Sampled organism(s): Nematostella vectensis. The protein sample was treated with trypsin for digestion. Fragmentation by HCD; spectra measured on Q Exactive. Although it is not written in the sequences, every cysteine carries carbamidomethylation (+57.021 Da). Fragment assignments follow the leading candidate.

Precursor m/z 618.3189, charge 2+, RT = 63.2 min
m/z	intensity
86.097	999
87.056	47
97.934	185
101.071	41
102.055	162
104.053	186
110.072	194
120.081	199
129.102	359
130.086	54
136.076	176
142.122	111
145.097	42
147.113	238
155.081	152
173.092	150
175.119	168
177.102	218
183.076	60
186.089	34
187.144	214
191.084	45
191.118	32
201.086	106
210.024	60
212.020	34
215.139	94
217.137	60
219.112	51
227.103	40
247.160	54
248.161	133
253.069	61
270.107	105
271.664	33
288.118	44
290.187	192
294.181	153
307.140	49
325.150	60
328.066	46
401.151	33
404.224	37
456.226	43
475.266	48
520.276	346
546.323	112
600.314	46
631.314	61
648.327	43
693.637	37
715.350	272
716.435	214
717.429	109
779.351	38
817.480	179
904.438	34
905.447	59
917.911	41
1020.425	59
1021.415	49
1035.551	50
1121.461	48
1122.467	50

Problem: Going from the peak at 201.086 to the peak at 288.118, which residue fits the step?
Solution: gap=87.032; residue=serine (S); residue mass=87.032

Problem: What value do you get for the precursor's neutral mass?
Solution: The value is 1234.623 Da, the product of (m/z − 1.00728) and 2.

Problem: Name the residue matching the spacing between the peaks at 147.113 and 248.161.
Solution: The observed gap, 101.048, agrees with the residue mass of threonine (T), 101.048.

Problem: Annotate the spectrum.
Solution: 147.113 = y1 | 248.161 = y2 | 546.323 = y5 | 716.435 = y7 | 817.480 = y8 | 1035.551 = y10 | 201.086 = b2 | 288.118 = b3 | 129.102 = y1-H2O | 130.086 = y1-NH3 | 183.076 = b2-H2O | 270.107 = b3-H2O | 401.151 = b4-H2O | 102.055 = a1 | 173.092 = a2 | 86.097 = imm. L/I | 101.071 = imm. Q | 104.053 = imm. M

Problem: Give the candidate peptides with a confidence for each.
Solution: {"EASMTGLAQVTK": "99%"}

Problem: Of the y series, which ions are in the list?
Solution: y1, y2, y5, y7, y8 and y10.

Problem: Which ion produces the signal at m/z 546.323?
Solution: m/z 546.323 is assigned as y5, that is, the last 5 residues (AQVTK), charge 1+.

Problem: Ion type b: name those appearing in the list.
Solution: b2 and b3.